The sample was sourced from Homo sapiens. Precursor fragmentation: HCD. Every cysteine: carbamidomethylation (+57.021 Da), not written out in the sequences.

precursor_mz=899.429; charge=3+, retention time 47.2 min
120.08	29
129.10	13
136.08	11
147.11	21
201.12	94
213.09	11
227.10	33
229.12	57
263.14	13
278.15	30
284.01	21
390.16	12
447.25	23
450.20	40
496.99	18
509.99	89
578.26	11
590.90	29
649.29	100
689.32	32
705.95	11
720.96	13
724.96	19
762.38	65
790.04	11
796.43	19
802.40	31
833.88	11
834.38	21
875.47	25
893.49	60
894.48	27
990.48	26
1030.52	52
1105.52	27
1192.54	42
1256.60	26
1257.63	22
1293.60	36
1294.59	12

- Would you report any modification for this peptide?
  No, nothing to report.

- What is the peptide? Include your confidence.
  {"DILNGKPYEPEFTSDDLLAQGDMK": "firm, 99%"}

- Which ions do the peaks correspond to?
  120.08 [immonium F], 129.10 [y_1-H2O], 136.08 [immonium Y], 147.11 [y_1], 201.12 [a_2], 227.10 [int(EP)], 229.12 [b_2], 278.15 [y_2], 390.16 [int(PYE)], 450.20 [y_4], 578.26 [y_5], 649.29 [y_6], 762.38 [y_7], 833.88 [y_15^2], 834.38 [y_15^2 M+1], 875.47 [y_8], 990.48 [y_9], 1030.52 [b_9], 1105.52 [y_10], 1192.54 [y_11], 1256.60 [b_11], 1293.60 [y_12]